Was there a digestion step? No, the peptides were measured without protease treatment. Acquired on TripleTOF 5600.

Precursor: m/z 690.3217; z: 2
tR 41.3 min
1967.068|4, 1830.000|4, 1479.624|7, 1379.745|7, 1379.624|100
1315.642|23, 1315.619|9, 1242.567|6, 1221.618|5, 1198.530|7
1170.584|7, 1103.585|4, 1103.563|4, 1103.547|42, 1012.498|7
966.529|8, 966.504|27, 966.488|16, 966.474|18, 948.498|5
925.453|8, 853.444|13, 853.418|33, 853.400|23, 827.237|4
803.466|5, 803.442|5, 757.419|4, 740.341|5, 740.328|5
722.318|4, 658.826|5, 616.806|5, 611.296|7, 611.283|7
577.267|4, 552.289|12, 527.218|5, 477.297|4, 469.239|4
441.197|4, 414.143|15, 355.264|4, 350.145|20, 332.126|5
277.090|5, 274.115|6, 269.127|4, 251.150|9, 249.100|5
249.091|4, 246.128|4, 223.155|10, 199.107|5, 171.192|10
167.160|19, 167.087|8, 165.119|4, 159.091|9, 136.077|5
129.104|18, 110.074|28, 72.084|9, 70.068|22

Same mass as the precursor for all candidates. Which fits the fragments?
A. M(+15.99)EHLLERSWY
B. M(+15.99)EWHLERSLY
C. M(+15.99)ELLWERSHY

A, namely M(+15.99)EHLLERSWY.

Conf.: 99%
Annotated peaks:
immonium H 110.07
immonium Y 136.08
immonium W 159.09
a2 249.09
b2 277.09
b3-CH4SO 350.15
b3 414.14
b4 527.22
y8++ 552.29
y4 611.30
y9++ 616.81
y5-H2O 722.32
y5 740.34
y6 853.42
b7 925.45
y7-H2O 948.50
y7 966.50
b8 1012.50
y8 1103.56